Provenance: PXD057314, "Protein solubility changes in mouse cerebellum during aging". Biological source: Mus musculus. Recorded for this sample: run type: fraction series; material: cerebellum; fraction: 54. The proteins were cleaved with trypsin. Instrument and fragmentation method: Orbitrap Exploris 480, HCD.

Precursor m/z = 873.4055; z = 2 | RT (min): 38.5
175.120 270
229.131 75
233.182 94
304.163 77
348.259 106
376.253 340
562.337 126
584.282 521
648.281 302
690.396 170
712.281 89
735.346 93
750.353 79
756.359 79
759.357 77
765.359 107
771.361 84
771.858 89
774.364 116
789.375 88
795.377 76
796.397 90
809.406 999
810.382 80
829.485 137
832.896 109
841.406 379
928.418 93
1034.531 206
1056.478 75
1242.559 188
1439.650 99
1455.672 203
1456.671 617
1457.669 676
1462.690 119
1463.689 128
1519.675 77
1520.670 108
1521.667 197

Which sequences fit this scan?
(tmtpro)-AWQGTADGGM(ox)M(ox)ER
Certainty: 0.99

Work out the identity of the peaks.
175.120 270 y1
229.131 75 unassigned
233.182 94 unassigned
304.163 77 y2
348.259 106 a1
376.253 340 b1
562.337 126 b2
584.282 521 unassigned
648.281 302 y6-CH4SO
690.396 170 b3
712.281 89 y6
735.346 93 unassigned
750.353 79 unassigned
756.359 79 unassigned
759.357 77 unassigned
765.359 107 unassigned
771.361 84 unassigned
771.858 89 unassigned
774.364 116 unassigned
789.375 88 unassigned
795.377 76 unassigned
796.397 90 unassigned
809.406 999 unassigned
810.382 80 unassigned
829.485 137 unassigned
832.896 109 unassigned
841.406 379 parent-CH4SO 2+
928.418 93 unassigned
1034.531 206 b7
1056.478 75 unassigned
1242.559 188 unassigned
1439.650 99 unassigned
1455.672 203 unassigned
1456.671 617 unassigned
1457.669 676 unassigned
1462.690 119 unassigned
1463.689 128 unassigned
1519.675 77 unassigned
1520.670 108 unassigned
1521.667 197 unassigned

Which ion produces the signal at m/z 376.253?
For m/z 376.253, the assignment is b1: the first residue (A), charge 1+.

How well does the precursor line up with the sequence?
The error is +7.5 ppm relative to the theoretical m/z of 873.3989.

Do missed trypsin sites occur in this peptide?
No site was missed.

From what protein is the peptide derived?
Scaffold attachment factor B1 (Safb, D3YXK2), residues 854 to 866.